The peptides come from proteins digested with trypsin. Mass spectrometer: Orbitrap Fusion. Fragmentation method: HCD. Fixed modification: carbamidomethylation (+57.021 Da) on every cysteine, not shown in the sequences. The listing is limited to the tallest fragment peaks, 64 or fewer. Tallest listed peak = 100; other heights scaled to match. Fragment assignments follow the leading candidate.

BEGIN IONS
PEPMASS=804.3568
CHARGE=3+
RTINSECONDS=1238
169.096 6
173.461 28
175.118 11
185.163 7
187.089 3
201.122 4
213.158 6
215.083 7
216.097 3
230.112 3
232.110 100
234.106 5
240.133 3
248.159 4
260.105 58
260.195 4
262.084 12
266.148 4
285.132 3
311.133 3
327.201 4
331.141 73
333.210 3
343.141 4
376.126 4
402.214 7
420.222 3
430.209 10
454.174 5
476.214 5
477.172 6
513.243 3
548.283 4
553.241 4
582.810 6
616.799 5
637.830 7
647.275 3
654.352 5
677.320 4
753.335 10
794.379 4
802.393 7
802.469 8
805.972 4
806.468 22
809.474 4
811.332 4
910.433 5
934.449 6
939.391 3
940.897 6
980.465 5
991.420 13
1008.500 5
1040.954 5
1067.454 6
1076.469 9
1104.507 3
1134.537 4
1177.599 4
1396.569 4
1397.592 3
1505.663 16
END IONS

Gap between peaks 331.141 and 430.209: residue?
The observed gap, 99.068, agrees with the residue mass of valine (V), 99.068.

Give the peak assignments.
232.110 is a2, 331.141 is b3, 260.105 is b2, 1505.663 is y12, 991.420 is y16^2+, 262.084 is int. TC, 430.209 is b4, 753.335 is y12^2+, 1076.469 is y18^2+, 402.214 is y3-H2O, 477.172 is int. TCSQ, 940.897 is y15^2+, 1040.954 is y17^2+, 677.320 is y5, 376.126 is int. CSQ, 548.283 is y4, 260.195 is y2, 1134.537 is y9, 201.122 is int. VT, 216.097 is int. SQ, 420.222 is y3, 513.243 is b5-H2O

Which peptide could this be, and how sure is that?
1) CVAVTCSQPCNAEEKEQCLK [99%]

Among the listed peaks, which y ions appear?
y2, y3, y4, y5, y9, y12, y15, y16, y17 and y18.

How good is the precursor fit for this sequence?
Calculated m/z 804.3535 implies an error of +4.2 ppm.

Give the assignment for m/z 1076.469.
The peak at m/z 1076.469 is the ion y18^2+, which here means the last 18 residues (AVTCSQPCNAEEKEQCLK), charge 2+.